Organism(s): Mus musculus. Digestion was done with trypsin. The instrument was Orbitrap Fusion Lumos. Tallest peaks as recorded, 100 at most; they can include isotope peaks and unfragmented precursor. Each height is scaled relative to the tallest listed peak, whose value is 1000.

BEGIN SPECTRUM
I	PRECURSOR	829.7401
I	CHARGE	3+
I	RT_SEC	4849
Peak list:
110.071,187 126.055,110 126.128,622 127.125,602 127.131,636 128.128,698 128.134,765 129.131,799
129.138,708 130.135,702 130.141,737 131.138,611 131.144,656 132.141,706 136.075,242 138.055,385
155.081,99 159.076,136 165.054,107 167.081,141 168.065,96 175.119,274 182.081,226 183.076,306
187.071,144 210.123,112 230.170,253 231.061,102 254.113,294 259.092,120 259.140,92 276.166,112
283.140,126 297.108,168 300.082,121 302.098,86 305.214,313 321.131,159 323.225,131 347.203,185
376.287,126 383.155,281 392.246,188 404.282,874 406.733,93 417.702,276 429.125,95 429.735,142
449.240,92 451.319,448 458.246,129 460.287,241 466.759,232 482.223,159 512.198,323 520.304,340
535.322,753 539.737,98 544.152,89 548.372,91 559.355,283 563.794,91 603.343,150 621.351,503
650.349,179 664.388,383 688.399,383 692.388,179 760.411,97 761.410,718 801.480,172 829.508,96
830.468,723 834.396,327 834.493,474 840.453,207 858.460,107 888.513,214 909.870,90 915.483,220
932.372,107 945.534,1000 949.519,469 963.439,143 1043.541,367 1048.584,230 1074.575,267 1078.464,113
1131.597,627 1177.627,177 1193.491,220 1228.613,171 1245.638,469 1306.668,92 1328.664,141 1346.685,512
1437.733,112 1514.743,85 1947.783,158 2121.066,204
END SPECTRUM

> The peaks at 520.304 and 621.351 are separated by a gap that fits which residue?
Difference 101.047, in line with threonine (T) (residue mass 101.048).

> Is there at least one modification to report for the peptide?
Yes. On the peptide: a TMTpro tag on the N-terminus and phosphorylation on S5.

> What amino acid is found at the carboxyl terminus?
Arginine, R.

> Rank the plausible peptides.
[TMTpro]-SQTAS[Phospho]PGQTNGEGSLEVLATR - confident

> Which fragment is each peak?
175.119 y1, 276.166 y2, 347.203 y3, 460.287 y4, 559.355 y5, 688.399 y6, 801.480 y7, 888.513 y8, 945.534 y9, 1074.575 y10, 1131.597 y11, 1245.638 y12, 1346.685 y13, 392.246 b1, 520.304 b2, 621.351 b3, 692.388 b4, 259.140 y2-17, 1228.613 y12-17, 1514.743 y15-17, 603.343 b3-18, 761.410 b5-98, 858.460 b6-98, 915.483 b7-98, 1043.541 b8-98, 283.140 PGQ internal, 305.214 tag ion, 126.128 reporter ion, 127.125 reporter ion, 127.131 reporter ion, 128.128 reporter ion, 128.134 reporter ion, 129.131 reporter ion, 129.138 reporter ion, 130.135 reporter ion, 130.141 reporter ion, 131.138 reporter ion, 131.144 reporter ion, 132.141 reporter ion